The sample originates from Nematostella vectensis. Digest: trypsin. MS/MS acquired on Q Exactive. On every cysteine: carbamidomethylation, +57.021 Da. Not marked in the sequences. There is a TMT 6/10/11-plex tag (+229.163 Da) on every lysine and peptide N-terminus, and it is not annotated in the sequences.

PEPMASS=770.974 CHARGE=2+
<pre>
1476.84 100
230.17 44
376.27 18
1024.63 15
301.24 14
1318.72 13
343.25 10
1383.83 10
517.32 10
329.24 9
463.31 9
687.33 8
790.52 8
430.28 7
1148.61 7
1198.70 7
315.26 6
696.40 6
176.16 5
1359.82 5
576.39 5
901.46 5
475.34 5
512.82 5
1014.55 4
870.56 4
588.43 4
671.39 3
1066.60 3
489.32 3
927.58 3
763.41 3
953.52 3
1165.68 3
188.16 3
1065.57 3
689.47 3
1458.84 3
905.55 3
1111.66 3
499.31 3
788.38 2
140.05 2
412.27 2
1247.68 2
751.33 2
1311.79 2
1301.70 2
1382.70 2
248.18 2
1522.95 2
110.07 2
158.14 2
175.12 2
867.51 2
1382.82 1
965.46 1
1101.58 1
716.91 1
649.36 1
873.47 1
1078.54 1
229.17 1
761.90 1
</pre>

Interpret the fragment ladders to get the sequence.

Given a precursor m/z of 770.974 and a charge of 2+, the neutral mass equals 1539.933 Da.

Beginning at water plus a proton (19.018), read the y ions from the C-terminus:
y1 376.27: +357.25 = K(+229.16)
y2 475.34: +99.07 = V
y3 588.43: +113.09 = L/I
y? 870.56: +282.13 = a gap of unknown composition
y? 927.58: +57.02 = G
y? 1024.63: +97.05 = P
y? 1111.66: +87.03 = S
y? 1198.70: +87.04 = S
From the end of the y ladder to the whole peptide (MH+): 342.24 = L/I with the terminal +229.16

The b ions, taken from the N-terminus, build up from a proton (1.007):
b1 343.25: +342.24 = L/I with the terminal +229.16
b2 430.28: +87.03 = S
b3 517.32: +87.04 = S
b5 671.39: +154.07 = a gap consistent with G + P
b? 953.52: +282.13 = a gap of unknown composition
b? 1066.60: +113.08 = L/I
b? 1165.68: +99.08 = V
Last b ion to whole peptide (MH+, less water): 357.25 = K(+229.16)

These steps get as far as LSSPG[282.13 Da]LVK, leaving the gaps open. I and L are not distinguished.

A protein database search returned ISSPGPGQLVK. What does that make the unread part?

PGQ accounts for the 282.13 gap (calc. 282.133).
Calculated mass 1539.939 Da; observed 1539.933 Da.

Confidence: near certain
Fragment annotation:
- 376.27: y1
- 475.34: y2
- 588.43: y3
- 870.56: y6
- 927.58: y7
- 1024.63: y8
- 512.82: y8++
- 1111.66: y9
- 1198.70: y10
- 343.25: b1
- 430.28: b2
- 517.32: b3
- 671.39: b5
- 953.52: b8
- 1066.60: b9
- 1165.68: b10
- 412.27: b2-H2O
- 499.31: b3-H2O
- 315.26: a1
- 489.32: a3
- 230.17: cleaved tag